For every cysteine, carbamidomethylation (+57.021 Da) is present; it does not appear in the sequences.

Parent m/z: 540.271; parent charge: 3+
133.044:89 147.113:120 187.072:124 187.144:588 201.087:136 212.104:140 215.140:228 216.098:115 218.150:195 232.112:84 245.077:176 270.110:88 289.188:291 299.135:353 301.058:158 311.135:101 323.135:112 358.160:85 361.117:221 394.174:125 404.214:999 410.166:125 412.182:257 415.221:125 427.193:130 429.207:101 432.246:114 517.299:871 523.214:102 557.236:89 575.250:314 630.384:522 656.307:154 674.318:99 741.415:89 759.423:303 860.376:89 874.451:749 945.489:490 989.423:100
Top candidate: TIAECVADELIN(+0.98)AAK, firm, 99%
Mods: deamidation on N12
Chemical formula: C68H115N17O26S
Calculated mass: 1617.7920 Da
Share of listed intensity explained: 77%
Bonds covered: 12 of 14
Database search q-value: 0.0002
Assigned peaks: 147.113 [y1]; 218.150 [y2]; 289.188 [y3]; 404.214 [y4]; 517.299 [y5]; 630.384 [y6]; 759.423 [y7]; 874.451 [y8]; 945.489 [y9]; 215.140 [b2]; 415.221 [b4]; 575.250 [b5]; 674.318 [b6]; 860.376 [b8]; 989.423 [b9]; 741.415 [y7-H2O]; 557.236 [b5-H2O]; 656.307 [b6-H2O]; 187.144 [a2]; 187.072 [internal AD]; 201.087 [internal AE]; 245.077 [internal DE]; 358.160 [internal DEL]; 361.117 [internal AEC]; 133.044 [Imm-C(cam)]

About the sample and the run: The study covers Spodoptera frugiperda and Trichoplusia ni. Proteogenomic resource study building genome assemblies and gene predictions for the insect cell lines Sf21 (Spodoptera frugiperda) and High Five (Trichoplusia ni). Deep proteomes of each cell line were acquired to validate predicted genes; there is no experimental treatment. Conditions of this sample: strain: High Five; material: cells; extract: tryptic peptides, high pH reversed-phase prefractionated; method: MaxQuant Andromeda peak list, HCD FTMS. Digestion: trypsin. Charge deconvolution was applied to those fragments whose charge was readable.